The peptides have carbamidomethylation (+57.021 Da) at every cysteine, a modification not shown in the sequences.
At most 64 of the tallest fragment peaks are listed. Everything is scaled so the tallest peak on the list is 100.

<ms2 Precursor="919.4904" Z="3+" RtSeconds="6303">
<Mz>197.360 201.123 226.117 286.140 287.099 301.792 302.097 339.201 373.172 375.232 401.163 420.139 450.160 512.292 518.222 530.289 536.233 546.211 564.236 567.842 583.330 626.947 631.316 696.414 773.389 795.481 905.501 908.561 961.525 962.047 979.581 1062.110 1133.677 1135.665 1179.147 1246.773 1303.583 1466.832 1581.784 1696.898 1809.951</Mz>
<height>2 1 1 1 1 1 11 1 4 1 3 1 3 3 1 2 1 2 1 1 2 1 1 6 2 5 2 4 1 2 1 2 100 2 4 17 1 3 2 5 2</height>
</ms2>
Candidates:
1. GEDVYASLLLNDGYLPGALVLAHSLR (0.90)
Source protein: glycogenin glucosyltransferase (SMACR_06637, A0A8S8ZK61)
Organism: Sordaria macrospora
Order taken from the database: G1-D3, A6-D12, G13-Y14, P16-A18, S24-R26
Assignments: 375.232 y3 +SLR | 512.292 y4 +H | 583.330 y5 +A | 696.414 y6 +L | 795.481 y7 +V | 908.561 y8 +L | 1133.677 y11 +PGA | 1246.773 y12 +L | 1466.832 y14 +GY | 302.097 b3 +GED | 401.163 b4 +V | 564.236 b5 +Y | 546.211 b5-18 | 373.172 a4 | 536.233 a5 | 201.123 int(SL) | 226.117 int(PGA) | 287.099 int(NDG) | 339.201 int(LPGA) | 450.160 int(NDGY)

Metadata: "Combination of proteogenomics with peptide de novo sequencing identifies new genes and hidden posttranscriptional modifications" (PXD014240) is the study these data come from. The sample under study is from Sordaria macrospora. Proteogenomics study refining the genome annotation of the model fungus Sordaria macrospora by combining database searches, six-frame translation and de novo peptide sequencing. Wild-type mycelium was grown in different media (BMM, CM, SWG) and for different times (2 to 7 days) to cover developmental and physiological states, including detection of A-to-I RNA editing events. Recorded for this sample: strain: R19027 (wild type); genotype: wild type; genome: PRJNA391581; material: mycelium; time: 7 days; medium: BMM liquid medium; method: trypsin digestion, pH 8. Protein digestion was performed with trypsin.